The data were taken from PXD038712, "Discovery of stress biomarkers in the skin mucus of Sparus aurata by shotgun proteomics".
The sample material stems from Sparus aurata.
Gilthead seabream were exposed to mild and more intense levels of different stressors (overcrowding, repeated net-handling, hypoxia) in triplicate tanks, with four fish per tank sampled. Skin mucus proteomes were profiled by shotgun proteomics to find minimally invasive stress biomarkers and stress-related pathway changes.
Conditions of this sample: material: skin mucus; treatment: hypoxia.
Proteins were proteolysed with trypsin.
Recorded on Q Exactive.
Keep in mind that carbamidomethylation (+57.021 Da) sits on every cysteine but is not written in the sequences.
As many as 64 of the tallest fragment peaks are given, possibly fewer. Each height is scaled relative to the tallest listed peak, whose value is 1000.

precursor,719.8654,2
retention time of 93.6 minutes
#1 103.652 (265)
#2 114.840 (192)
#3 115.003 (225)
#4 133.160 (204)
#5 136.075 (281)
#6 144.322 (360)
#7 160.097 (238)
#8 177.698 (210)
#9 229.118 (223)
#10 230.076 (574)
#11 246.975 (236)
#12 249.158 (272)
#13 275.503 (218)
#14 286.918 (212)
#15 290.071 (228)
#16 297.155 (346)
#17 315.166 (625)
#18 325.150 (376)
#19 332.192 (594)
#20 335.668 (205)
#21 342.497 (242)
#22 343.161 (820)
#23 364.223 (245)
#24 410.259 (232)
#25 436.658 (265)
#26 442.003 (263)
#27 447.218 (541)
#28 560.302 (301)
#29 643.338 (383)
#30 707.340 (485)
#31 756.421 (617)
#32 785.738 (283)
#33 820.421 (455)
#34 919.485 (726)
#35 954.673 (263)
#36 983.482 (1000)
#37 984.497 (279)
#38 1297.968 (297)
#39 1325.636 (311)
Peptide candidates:
1. IN[+0.9840]GGIYLM[+15.9949]IDNAK (99%)
Share of listed intensity explained: 59%; Bonds covered: 9 of 12; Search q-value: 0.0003; Taxon: Sparus aurata; Stretches of unproven order: N11-K13
What each peak is: y(8) (983.482) | b(4) (343.161) | y(8)-CH4SO (919.485) | y(3)-NH3 (315.166) | y(7)-CH4SO (756.421) | y(3) (332.192) | internal-DN (230.076) | y(4) (447.218) | y(6) (707.340) | y(7) (820.421) | y(6)-CH4SO (643.338) | b(4)-H2O (325.150) | y(12) (1325.636) | y(5) (560.302) | Imm-Y (136.075) | b(2) (229.118)